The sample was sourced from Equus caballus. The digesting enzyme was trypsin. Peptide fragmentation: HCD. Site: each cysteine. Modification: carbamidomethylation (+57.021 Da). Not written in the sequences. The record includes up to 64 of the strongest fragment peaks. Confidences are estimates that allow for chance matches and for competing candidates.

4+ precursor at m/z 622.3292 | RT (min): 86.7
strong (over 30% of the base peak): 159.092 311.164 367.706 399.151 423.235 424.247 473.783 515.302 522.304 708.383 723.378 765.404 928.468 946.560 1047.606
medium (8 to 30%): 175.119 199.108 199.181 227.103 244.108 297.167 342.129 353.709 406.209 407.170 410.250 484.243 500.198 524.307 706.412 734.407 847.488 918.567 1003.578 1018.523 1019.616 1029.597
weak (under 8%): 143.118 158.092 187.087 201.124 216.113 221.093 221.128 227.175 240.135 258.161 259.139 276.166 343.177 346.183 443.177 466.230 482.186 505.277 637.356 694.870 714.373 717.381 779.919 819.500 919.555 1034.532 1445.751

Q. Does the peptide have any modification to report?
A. Modifications to report: none.

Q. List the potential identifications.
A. ARQGAHIIVTPEDGIYGWVFTR
Conf.: confident

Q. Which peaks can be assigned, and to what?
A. 158.09: y1-NH3 | 159.09: imm W | 175.12: y1 | 199.11: int TP | 199.18: int II-CO | 201.12: int VT | 216.11: int GW-CO | 221.09: int YG | 227.10: int PE | 227.18: int II | 244.11: int GW | 259.14: y2-NH3 | 276.17: y2 | 311.16: b6(2+) | 342.13: int PED | 343.18: int GWV | 346.18: y5-NH3(2+) | 367.71: b7(2+) | 399.15: int PEDG | 406.21: y3-NH3 | 407.17: int YGW | 423.24: y3 | 424.25: b8(2+) | 443.18: int TPED | 473.78: b9(2+) | 505.28: y4-NH3 | 515.30: b10-H2O(2+) | 522.30: y4 | 524.31: b10(2+) | 637.36: b12(2+) | 694.87: b13(2+) | 706.41: a7 | 708.38: y5 | 714.37: b14-H2O(2+) | 717.38: b7-NH3 | 723.38: b14(2+) | 734.41: b7 | 765.40: y6 | 779.92: b15(2+) | 819.50: a8 | 847.49: b8 | 918.57: a9 | 928.47: y7 | 946.56: b9 | 1019.62: a10 | 1029.60: b10-H2O | 1047.61: b10 | 1445.75: b14

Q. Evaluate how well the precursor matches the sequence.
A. Theoretical m/z 622.3289; mass error +0.4 ppm.

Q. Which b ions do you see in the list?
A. b6, b7, b8, b9, b10, b12, b13, b14 and b15.